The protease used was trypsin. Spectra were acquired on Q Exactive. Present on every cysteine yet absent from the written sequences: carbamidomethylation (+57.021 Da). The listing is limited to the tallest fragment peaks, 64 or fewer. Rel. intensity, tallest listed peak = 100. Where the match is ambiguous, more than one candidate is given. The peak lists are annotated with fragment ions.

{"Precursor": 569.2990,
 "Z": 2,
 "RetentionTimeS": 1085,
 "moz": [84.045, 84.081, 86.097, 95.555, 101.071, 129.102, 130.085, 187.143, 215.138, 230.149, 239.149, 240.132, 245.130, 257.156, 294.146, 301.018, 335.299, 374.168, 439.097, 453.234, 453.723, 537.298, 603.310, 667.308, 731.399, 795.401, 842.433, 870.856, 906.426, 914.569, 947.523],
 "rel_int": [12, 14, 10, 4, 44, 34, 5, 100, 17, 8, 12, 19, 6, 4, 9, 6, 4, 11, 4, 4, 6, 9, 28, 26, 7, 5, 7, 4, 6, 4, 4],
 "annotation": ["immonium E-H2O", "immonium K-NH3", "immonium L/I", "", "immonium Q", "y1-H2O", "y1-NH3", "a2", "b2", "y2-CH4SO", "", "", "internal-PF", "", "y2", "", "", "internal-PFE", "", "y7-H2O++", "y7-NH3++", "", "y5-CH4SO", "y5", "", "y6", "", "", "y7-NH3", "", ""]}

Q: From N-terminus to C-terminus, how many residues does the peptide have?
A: Peptide length = 9 residues.

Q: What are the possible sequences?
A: TLQKPFEM(ox)K
Conf.: high, 99%

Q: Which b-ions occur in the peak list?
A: b2.

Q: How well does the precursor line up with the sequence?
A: Error -5.7 ppm vs. calculated m/z 569.3023.